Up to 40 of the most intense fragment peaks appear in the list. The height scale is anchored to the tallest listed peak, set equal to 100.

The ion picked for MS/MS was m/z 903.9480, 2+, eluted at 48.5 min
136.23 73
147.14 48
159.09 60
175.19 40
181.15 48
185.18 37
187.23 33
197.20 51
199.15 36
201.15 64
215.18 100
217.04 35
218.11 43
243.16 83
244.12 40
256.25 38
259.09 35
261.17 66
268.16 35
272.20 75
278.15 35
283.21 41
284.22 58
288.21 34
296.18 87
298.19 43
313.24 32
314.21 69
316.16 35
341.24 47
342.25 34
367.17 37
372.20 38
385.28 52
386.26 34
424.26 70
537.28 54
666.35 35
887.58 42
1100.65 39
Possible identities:
* ELAAEWAQLEELYNK: 0.99
Modified residues: none | Formula: C82H123N19O27 | Calculated mass: 1805.8836 Da | Error: -1.2 ppm | Cleavages seen: 8 of 14 | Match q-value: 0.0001 | Protein match: 26S proteasome non-ATPase regulatory subunit 13 (LOC409168, A0A7M7R5V2) | Organism: Apis mellifera | Order taken from the database: E1-L2, E5-E10
Interpreted peaks: 136.23 is immonium Y, 147.14 is y1, 159.09 is immonium W, 215.18 is a2, 243.16 is b2, 261.17 is y2, 296.18 is b3-18, 314.21 is b3, 385.28 is b4, 424.26 is y3, 537.28 is y4, 666.35 is y5

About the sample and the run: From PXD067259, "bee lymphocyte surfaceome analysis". Sample from Apis mellifera. Experimental condition: material: hemocytes; extract: cell-surface tryptic shaving peptides. Peptides were produced with trypsin as the protease. Run on Orbitrap Exploris 240, fragmented with HCD. The fragment scans are low resolution (about ±0.5 m/z).